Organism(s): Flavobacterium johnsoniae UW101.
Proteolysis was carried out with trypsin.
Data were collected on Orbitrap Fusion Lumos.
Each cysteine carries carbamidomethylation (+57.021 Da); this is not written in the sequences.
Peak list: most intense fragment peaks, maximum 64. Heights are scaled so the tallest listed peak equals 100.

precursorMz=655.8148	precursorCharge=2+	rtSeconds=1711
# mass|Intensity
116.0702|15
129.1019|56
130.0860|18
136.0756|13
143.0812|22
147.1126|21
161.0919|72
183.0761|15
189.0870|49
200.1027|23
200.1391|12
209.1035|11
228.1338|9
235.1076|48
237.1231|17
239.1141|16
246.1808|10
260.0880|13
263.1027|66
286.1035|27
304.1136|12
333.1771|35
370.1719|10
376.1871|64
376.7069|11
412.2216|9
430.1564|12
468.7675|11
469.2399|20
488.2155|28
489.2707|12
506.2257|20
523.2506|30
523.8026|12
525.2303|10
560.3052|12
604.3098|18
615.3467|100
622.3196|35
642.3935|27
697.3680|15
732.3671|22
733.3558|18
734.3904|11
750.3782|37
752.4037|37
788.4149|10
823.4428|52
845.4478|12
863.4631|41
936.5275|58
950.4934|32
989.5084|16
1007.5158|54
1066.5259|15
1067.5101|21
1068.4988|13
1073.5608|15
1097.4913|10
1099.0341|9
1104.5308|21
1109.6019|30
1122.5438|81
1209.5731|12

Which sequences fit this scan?
TSDGSLQVW(kyn)GEK [probable, 90%]

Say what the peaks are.
129.1019 [y1-H2O]; 130.0860 [y1-NH3]; 147.1126 [y1]; 161.0919 [a2]; 189.0870 [b2]; 200.1391 [QV-CO internal]; 228.1338 [QV internal]; 260.0880 [SDG internal]; 286.1035 [b3-H2O]; 304.1136 [b3]; 333.1771 [y3]; 430.1564 [b5-H2O]; 506.2257 [y4-NH3]; 523.2506 [y4]; 604.3098 [y5-H2O]; 622.3196 [y5]; 732.3671 [y6-H2O]; 733.3558 [y6-NH3]; 750.3782 [y6]; 845.4478 [y7-H2O]; 863.4631 [y7]; 950.4934 [y8]; 989.5084 [y9-H2O]; 1007.5158 [y9]; 1104.5308 [y10-H2O]; 1122.5438 [y10]; 1209.5731 [y11]

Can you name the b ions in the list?
b2 and b3.

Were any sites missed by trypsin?
The peptide contains none.

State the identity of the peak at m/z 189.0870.
mz=189.0870; ion=b2; description=the first 2 residues (TS), charge 1+